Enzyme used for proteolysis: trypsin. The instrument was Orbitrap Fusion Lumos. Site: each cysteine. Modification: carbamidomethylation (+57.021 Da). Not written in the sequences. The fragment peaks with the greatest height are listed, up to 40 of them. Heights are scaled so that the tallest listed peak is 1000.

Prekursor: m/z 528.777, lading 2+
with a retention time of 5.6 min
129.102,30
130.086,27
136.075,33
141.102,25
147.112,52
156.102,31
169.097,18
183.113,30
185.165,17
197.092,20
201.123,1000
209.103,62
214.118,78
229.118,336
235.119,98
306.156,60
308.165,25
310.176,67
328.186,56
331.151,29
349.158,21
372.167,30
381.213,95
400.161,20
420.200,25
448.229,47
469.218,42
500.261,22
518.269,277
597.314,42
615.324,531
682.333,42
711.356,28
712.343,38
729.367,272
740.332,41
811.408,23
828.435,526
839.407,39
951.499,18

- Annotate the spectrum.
  129.102 y1-H2O, 130.086 y1-NH3, 136.075 immonium Y, 147.112 y1, 201.123 a2, 209.103 int. HA, 214.118 int. VN, 229.118 b2, 235.119 int. PH, 306.156 int. PHA, 308.165 y5²⁺, 310.176 y2, 328.186 b3, 349.158 int. NPH, 372.167 int. HAY, 381.213 y3, 420.200 int. NPHA, 448.229 int. VNPH, 469.218 int. PHAY, 500.261 y4-H2O, 518.269 y4, 615.324 y5, 712.343 y6-NH3, 729.367 y6, 811.408 y7-NH3, 828.435 y7

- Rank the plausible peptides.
  DIVNPHAYK
Estimated probability: 99%
Runners-up: none found